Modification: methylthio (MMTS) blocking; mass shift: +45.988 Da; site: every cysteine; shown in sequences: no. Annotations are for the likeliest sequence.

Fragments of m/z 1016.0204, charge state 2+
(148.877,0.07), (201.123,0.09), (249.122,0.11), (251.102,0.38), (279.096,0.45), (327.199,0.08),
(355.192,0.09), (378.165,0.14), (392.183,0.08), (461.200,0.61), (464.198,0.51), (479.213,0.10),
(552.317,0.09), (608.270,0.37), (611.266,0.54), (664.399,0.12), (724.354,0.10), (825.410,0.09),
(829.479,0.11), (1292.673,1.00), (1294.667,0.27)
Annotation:
- y2-NH3, 201.123
- internal TF, 249.122
- a2, 251.102
- b2, 279.096
- b3, 378.165
- b4-H2O, 461.200
- y4, 464.198
- b4, 479.213
- b5-H2O, 608.270
- y5, 611.266
- y6, 724.354
- y12, 1292.673
Matches:
1. DYVTFLPTGVLTIFPCAK: 0.90
PTMs: only the fixed ones; Chemical formula: C96H147N19O25S2; Monoisotopic mass: 2030.0257 Da; Bond coverage: 7 of 17; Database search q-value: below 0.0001; Source protein: Cell division cycle protein CDT1 (TAH11, P47112); Position in protein: 186-203; Taxon: Saccharomyces cerevisiae; Measured neutral mass: 2030.026 Da

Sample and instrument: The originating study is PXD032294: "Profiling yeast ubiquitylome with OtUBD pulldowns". Organism: Saccharomyces cerevisiae. The protein sample was treated with trypsin for digestion. The measurements were made on Q Exactive.